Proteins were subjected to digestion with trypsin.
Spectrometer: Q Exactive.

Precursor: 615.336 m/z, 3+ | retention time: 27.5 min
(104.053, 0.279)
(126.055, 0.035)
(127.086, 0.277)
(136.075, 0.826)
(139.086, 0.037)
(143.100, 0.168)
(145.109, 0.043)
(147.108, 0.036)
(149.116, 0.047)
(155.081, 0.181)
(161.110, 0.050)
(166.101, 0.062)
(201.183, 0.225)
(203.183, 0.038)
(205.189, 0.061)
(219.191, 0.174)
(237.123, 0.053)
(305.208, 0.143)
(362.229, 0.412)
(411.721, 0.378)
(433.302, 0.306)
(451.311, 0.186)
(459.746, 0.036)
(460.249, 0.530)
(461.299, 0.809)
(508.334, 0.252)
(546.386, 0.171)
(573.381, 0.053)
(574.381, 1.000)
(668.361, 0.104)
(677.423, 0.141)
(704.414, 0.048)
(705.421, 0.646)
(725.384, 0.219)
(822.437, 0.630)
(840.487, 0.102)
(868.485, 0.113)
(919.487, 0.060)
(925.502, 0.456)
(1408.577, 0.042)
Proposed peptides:
1. [+304.2054]-GVLMYGPPGC[+57.0215]GK[+304.2054]	99%
PTMs: an iTRAQ 8-plex tag on the N-terminus, carbamidomethylation on C10 and an iTRAQ 8-plex tag on K12
Calculated mass: 1842.9946 Da
Bond coverage: 11 of 11
Precursor neutral mass: 1842.986 Da
Ion assignments: 104.053: immonium M, 127.086: GP-CO internal, 136.075: immonium Y, 155.081: GP internal, 305.208: intact tag, 362.229: b1, 411.721: y5++, 433.302: a2, 451.311: y1, 460.249: y6++, 461.299: b2, 508.334: y2, 546.386: a3, 574.381: b3, 668.361: y3, 677.423: a4, 705.421: b4, 725.384: y4, 822.437: y5, 840.487: a5, 868.485: b5, 919.487: y6, 925.502: b6